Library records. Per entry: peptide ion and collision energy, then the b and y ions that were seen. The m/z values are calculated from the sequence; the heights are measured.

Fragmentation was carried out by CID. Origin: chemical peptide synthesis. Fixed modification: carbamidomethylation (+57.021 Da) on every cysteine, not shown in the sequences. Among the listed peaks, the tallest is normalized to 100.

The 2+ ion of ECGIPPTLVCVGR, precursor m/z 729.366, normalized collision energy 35
347.102 ... 4 (b3) / 460.186 ... 16 (b4) / 491.239 ... 4 (y4) / 499.776 ... 37 (y9++) / 584.829 ... 1 (y11++) / 590.308 ... 2 (y5) / 654.292 ... 1 (b6) / 664.844 ... 6 (y12++)
703.392 ... 2 (y6) / 901.492 ... 2 (y8) / 967.492 ... 3 (b9) / 998.545 ... 100 (y9) / 1168.651 ... 2 (y11)

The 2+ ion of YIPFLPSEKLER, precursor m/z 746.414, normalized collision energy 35
486.280 ... 3 (y8++) / 521.276 ... 3 (b4) / 608.340 ... 100 (y10++) / 634.360 ... 4 (b5) / 731.413 ... 1 (b6) / 858.468 ... 21 (y7) / 971.552 ... 3 (y8) / 1118.620 ... 1 (y9)
1215.673 ... 7 (y10)

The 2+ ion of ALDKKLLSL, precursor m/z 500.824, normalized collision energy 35
185.128 ... 27 (b2) / 219.134 ... 47 (y2) / 300.155 ... 16 (b3) / 332.218 ... 6 (y3) / 351.250 ... 26 (y6++) / 391.760 ... 8 (b7++) / 408.763 ... 100 (y7++) / 428.250 ... 6 (b4)
435.276 ... 38 (b8++) / 465.305 ... 48 (y8++) / 556.345 ... 10 (b5) / 573.397 ... 28 (y5) / 669.429 ... 19 (b6) / 701.492 ... 45 (y6) / 782.513 ... 71 (b7) / 816.519 ... 83 (y7)
869.545 ... 10 (b8) / 929.603 ... 1 (y8)

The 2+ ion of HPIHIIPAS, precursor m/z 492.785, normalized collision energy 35
235.119 ... 1 (b2) / 274.140 ... 75 (y3) / 356.219 ... 4 (b6++) / 387.224 ... 5 (y4) / 404.745 ... 8 (b7++) / 424.255 ... 2 (y8++) / 440.264 ... 27 (b8++) / 485.262 ... 1 (b4)
598.346 ... 4 (b5) / 711.430 ... 100 (b6) / 847.504 ... 2 (y8)

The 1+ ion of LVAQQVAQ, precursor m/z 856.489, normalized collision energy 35
284.197 ... 2 (b3) / 412.255 ... 8 (b4) / 445.241 ... 9 (y4) / 540.314 ... 32 (b5) / 573.299 ... 9 (y5) / 639.382 ... 100 (b6) / 644.336 ... 24 (y6) / 710.420 ... 99 (b7)

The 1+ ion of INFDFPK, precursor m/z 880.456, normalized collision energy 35
375.203 ... 15 (b3) / 391.234 ... 85 (y3) / 490.230 ... 56 (b4) / 506.261 ... 32 (y4) / 637.298 ... 100 (b5) / 653.329 ... 56 (y5) / 734.351 ... 12 (b6) / 767.372 ... 20 (y6)

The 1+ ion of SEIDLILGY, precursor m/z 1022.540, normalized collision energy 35
330.166 ... 2 (b3) / 445.193 ... 7 (b4) / 465.271 ... 3 (y4) / 558.277 ... 27 (b5) / 578.355 ... 2 (y5) / 671.361 ... 90 (b6) / 693.382 ... 2 (y6) / 784.445 ... 100 (b7)
806.466 ... 3 (y7) / 841.467 ... 77 (b8)

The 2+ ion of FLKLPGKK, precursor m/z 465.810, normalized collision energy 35
147.113 ... 12 (y1) / 261.160 ... 21 (b2) / 275.208 ... 1 (y2) / 332.229 ... 2 (y3) / 335.734 ... 32 (y6++) / 389.255 ... 15 (b3) / 392.276 ... 11 (y7++) / 392.758 ... 11 (b7++)
429.282 ... 63 (y4) / 502.339 ... 55 (b4) / 542.366 ... 55 (y5) / 599.392 ... 2 (b5) / 656.413 ... 3 (b6) / 670.461 ... 100 (y6) / 783.545 ... 5 (y7) / 784.508 ... 35 (b7)

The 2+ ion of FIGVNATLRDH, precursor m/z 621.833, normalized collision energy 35
261.160 ... 17 (b2) / 271.104 ... 7 (y2) / 318.181 ... 19 (b3) / 413.712 ... 8 (y7++) / 417.250 ... 7 (b4) / 427.205 ... 16 (y3) / 463.246 ... 9 (y8++) / 486.785 ... 8 (b9++)
491.757 ... 71 (y9++) / 531.293 ... 5 (b5) / 540.289 ... 20 (y4) / 544.298 ... 2 (b10++) / 548.299 ... 18 (y10++) / 602.330 ... 4 (b6) / 641.337 ... 41 (y5) / 703.377 ... 2 (b7)
712.374 ... 34 (y6) / 816.461 ... 2 (b8) / 826.417 ... 100 (y7) / 925.485 ... 7 (y8) / 972.562 ... 13 (b9) / 982.506 ... 62 (y9) / 1087.589 ... 26 (b10)

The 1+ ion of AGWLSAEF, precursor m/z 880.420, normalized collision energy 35
315.145 ... 3 (b3) / 428.229 ... 9 (b4) / 453.198 ... 3 (y4) / 515.261 ... 11 (b5) / 566.282 ... 7 (y5) / 586.298 ... 31 (b6) / 715.341 ... 100 (b7) / 752.361 ... 6 (y6)
809.383 ... 1 (y7)

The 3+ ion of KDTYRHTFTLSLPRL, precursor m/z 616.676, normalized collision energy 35
244.129 ... 3 (b2) / 249.674 ... 1 (y4++) / 254.624 ... 1 (b4++) / 332.674 ... 1 (b5++) / 385.256 ... 13 (y3) / 400.255 ... 2 (y7++) / 401.204 ... 3 (b6++) / 451.728 ... 7 (b7++)
473.790 ... 2 (y8++) / 498.340 ... 10 (y4) / 508.240 ... 4 (b4) / 525.262 ... 24 (b8++) / 575.786 ... 12 (b9++) / 585.372 ... 45 (y5) / 592.843 ... 5 (y10++) / 632.328 ... 19 (b10++)
664.341 ... 3 (b5) / 670.893 ... 4 (y11++) / 675.844 ... 6 (b11++) / 698.456 ... 23 (y6) / 732.386 ... 11 (b12++) / 752.425 ... 7 (y12++) / 780.912 ... 2 (b13++) / 799.504 ... 34 (y7)
801.400 ... 20 (b6) / 802.949 ... 39 (y13++) / 860.462 ... 100 (y14++) / 946.572 ... 12 (y8) / 1047.620 ... 2 (y9) / 1049.516 ... 1 (b8)

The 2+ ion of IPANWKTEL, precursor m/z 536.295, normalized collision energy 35
211.144 ... 3 (b2) / 282.181 ... 1 (b3) / 362.192 ... 1 (y3) / 396.224 ... 3 (b4) / 470.748 ... 20 (b8++) / 479.753 ... 100 (y8++) / 490.287 ... 3 (y4) / 582.303 ... 3 (b5)
676.366 ... 4 (y5) / 710.398 ... 5 (b6) / 790.409 ... 5 (y6) / 811.446 ... 2 (b7) / 861.446 ... 11 (y7) / 940.489 ... 3 (b8) / 958.499 ... 8 (y8)